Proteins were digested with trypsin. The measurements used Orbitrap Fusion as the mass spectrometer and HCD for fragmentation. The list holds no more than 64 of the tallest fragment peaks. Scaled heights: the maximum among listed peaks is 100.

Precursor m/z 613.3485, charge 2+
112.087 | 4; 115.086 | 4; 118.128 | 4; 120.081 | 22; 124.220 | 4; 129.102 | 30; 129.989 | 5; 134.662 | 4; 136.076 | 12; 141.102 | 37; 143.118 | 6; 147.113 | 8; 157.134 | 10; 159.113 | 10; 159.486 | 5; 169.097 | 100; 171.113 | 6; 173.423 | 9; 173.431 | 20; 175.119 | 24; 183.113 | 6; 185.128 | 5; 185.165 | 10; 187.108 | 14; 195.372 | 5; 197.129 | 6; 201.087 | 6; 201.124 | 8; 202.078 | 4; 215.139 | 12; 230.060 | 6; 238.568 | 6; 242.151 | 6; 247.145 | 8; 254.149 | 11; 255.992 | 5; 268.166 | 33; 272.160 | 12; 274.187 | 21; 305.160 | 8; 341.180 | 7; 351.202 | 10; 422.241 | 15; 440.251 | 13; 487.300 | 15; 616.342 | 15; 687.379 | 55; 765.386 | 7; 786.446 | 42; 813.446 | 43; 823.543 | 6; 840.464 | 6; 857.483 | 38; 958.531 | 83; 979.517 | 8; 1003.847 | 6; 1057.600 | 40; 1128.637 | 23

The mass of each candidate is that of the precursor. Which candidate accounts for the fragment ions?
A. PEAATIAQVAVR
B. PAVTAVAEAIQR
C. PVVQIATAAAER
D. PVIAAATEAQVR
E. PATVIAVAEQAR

PAVTAVAEAIQR, choice B. In terms of matched b and y ions, the counts are 3 for A, 12 for B, 3 for C, 4 for D and 5 for E.

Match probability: 0.99
Peak identities:
ion	m/z
y(1)	175.119
y(4)	487.300
y(5)	616.342
y(6)	687.379
y(7)	786.446
y(8)	857.483
y(9)	958.531
y(10)	1057.600
y(11)	1128.637
b(2)	169.097
b(3)	268.166
b(5)	440.251
y(8)-NH3	840.464
b(4)-H2O	351.202
b(5)-H2O	422.241
a(2)	141.102
internal AV-CO	143.118
internal AI-CO	157.134
internal AV	171.113
internal VT-H2O	183.113
internal AI	185.128
internal AE	201.087
internal VT	201.124
internal IQ	242.151
internal AVT-H2O	254.149
internal AVT	272.160
imm. R-NH3	112.087